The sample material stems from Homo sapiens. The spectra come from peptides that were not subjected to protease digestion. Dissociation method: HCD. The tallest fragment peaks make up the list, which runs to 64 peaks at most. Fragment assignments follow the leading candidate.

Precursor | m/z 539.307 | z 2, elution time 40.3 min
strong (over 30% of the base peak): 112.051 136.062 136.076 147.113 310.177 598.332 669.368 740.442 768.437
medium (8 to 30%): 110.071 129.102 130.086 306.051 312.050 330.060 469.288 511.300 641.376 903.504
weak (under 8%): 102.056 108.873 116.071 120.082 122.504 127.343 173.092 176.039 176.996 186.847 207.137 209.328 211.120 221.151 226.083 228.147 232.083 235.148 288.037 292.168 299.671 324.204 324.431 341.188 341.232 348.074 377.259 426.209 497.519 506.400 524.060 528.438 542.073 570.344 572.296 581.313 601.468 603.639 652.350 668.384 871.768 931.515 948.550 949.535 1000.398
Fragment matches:
147.113 y1+ +K
310.177 y2+ +Y
228.147 b2+ +AR
341.232 b3+ +I
469.288 b4+ +Q
235.148 b4++
598.332 b5+ +E
299.671 b5++
669.368 b6+ +A
768.437 b7+ +V
931.515 b8+ +Y
129.102 y1-H2O+
130.086 y1-NH3+
292.168 y2-H2O+
211.120 b2-NH3+
324.204 b3-NH3+
581.313 b5-NH3+
652.350 b6-NH3+
641.376 a6+
740.442 a7+
903.504 a8+
102.056 imm E
136.076 imm Y
Top candidate: ARIQEAVYK 0.99
Mods: none
Formula: C48H80N14O14
Explained intensity: 56%
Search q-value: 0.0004
Taxon: Homo sapiens
Observed mass: 1076.599 Da
Residues whose order the peaks leave open: A1-R2